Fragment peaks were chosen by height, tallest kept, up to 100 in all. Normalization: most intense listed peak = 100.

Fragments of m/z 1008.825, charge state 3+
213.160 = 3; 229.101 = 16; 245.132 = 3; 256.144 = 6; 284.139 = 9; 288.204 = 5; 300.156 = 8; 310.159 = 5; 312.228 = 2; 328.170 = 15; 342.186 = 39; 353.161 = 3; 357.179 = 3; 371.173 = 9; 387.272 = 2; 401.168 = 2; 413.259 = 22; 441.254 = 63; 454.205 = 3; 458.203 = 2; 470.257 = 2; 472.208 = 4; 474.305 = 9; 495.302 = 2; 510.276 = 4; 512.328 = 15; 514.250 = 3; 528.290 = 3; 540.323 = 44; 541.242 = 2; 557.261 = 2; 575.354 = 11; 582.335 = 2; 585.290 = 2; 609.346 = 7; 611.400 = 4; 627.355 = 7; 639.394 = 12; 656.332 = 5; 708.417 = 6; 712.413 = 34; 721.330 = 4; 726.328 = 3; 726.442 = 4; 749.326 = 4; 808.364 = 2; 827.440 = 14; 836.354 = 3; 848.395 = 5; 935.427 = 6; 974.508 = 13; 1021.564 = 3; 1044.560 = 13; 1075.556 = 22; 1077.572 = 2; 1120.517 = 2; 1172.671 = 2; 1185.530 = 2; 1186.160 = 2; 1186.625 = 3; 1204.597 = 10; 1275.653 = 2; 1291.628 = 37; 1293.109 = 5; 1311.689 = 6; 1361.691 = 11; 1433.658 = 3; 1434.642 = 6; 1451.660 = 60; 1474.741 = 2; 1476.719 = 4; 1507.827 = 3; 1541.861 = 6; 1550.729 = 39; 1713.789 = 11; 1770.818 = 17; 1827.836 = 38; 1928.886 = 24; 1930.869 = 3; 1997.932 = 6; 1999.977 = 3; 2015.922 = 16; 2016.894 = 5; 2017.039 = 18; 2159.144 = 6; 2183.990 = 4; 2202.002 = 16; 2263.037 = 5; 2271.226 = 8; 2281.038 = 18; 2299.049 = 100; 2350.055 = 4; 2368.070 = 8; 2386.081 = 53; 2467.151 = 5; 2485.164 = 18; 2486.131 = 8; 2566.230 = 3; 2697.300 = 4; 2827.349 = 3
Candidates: {"VPMLVVSPWSTGGYVC(+57.02)SETFDHTSVIR": "very strong"}
Modifications: carbamidomethylation on C16 | Formula: C135H206N34O41S2 | Calculated monoisotopic mass: 3023.4521 Da | Matched intensity: 81% | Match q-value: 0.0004 | Species: Streptomyces rimosus
Ions assigned:
| m/z | ion |
|---|---|
| 288.204 | y2 |
| 387.272 | y3 |
| 474.305 | y4 |
| 575.354 | y5 |
| 712.413 | y6 |
| 827.440 | y7 |
| 974.508 | y8 |
| 1075.556 | y9 |
| 1204.597 | y10 |
| 1291.628 | y11 |
| 1451.660 | y12 |
| 726.328 | y12(2+) |
| 1550.729 | y13 |
| 1713.789 | y14 |
| 1770.818 | y15 |
| 1827.836 | y16 |
| 1928.886 | y17 |
| 2015.922 | y18 |
| 2202.002 | y19 |
| 2299.049 | y20 |
| 2386.081 | y21 |
| 2485.164 | y22 |
| 2697.300 | y24 |
| 328.170 | b3 |
| 441.254 | b4 |
| 540.323 | b5 |
| 639.394 | b6 |
| 1311.689 | b13 |
| 1474.741 | b14 |
| 1433.658 | y12-H2O |
| 1434.642 | y12-NH3 |
| 848.395 | y14-H2O(2+) |
| 2183.990 | y19-H2O |
| 2281.038 | y20-H2O |
| 2368.070 | y21-H2O |
| 2467.151 | y22-H2O |
| 2566.230 | y23-H2O |
| 310.159 | b3-H2O |
| 708.417 | b7-H2O |
| 413.259 | a4 |
| 512.328 | a5 |
| 611.400 | a6 |
| 213.160 | internal LV |
| 229.101 | internal PM |
| 245.132 | internal ML |
| 256.144 | internal PW-CO |
| 284.139 | internal PW |
| 312.228 | internal LVV |
| 342.186 | internal PML |
| 353.161 | internal SPW-H2O |
| 371.173 | internal SPW |
| 458.203 | internal SPWS |
| 627.355 | internal PMLVVS |

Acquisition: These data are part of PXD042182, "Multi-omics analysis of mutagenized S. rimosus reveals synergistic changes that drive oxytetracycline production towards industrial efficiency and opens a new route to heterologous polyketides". The sample analysed here came from Streptomyces rimosus subsp. rimosus. The sample: material: cells. Digestion was done with trypsin. Source instrument: Q Exactive HF. The software merged each recognised isotope cluster into one peak at charge 1.